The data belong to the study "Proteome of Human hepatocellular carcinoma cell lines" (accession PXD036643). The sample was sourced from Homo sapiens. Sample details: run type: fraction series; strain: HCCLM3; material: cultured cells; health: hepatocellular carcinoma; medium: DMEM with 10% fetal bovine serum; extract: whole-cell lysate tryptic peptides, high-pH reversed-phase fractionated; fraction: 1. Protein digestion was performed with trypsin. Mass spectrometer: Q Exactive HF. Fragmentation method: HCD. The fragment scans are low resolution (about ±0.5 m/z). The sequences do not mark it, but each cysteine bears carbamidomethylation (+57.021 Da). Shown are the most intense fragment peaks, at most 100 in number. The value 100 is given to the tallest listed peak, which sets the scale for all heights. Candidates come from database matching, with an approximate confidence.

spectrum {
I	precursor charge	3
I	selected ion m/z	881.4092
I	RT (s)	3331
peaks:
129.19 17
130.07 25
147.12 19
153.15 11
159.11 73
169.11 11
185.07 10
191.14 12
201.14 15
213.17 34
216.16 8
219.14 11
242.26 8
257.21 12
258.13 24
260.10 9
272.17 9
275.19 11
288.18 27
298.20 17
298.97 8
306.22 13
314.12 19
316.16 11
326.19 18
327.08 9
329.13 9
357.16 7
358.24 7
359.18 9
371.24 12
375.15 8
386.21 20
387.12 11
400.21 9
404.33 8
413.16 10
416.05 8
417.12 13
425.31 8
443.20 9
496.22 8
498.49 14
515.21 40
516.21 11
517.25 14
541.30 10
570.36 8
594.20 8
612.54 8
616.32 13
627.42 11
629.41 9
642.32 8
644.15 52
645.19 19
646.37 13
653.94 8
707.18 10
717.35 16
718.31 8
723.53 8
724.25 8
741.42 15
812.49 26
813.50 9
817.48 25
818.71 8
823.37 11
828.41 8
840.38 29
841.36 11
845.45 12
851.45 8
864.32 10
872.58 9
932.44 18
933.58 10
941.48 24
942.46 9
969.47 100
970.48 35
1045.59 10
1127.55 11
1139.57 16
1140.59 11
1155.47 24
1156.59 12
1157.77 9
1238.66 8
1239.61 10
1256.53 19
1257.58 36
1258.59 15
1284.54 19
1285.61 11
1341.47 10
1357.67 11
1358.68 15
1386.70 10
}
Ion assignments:
m/z 147.12: y1 +K
m/z 275.19: y2 +Q
m/z 404.33: y3 +E
m/z 517.25: y4 +I
m/z 646.37: y5 +E
m/z 717.35: y6 +A
m/z 359.18: y6^2
m/z 845.45: y7 +Q
m/z 932.44: y8 +S
m/z 1045.59: y9 +L
m/z 1257.58: y11 +PD
m/z 629.41: y11^2
m/z 1358.68: y12 +T
m/z 272.17: b2 +RD
m/z 400.21: b3 +Q
m/z 515.21: b4 +D
m/z 644.15: b5 +E
m/z 371.24: b6^2 +P
m/z 840.38: b7 +V
m/z 969.47: b8 +E
m/z 1155.47: b9 +W
m/z 1284.54: b10 +E
m/z 130.07: y1-17
m/z 386.21: y3-18
m/z 724.25: b6-17
m/z 823.37: b7-17
m/z 1256.53: a10
m/z 258.13: y2-17 or b4^2
m/z 828.41: y7-17 or y14-18^2
m/z 1239.61: b21-18^2 or y11-18
m/z 159.11: W immonium
m/z 516.21: b4 M+1
m/z 645.19: b5 M+1
m/z 718.31: y6 M+1
m/z 841.36: b7 M+1
m/z 933.58: y8 M+1
m/z 970.48: b8 M+1
m/z 1156.59: b9 M+1
m/z 1258.59: y11 M+1
m/z 1285.61: b10 M+1
Leading candidate: RDQDEPVEWETPDLSQAEIEQK (almost certain, 99%)
Calculated monoisotopic mass: 2641.2144 Da; Precursor mass error: -3.3 ppm; Explained intensity: 53%; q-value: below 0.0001; Source protein: Isoform C of Ras association domain-containing protein 1 (RASSF1, Q9NS23-4); Precursor neutral mass: 2641.206 Da; Stretches of unproven order: R1-D2, P12-D13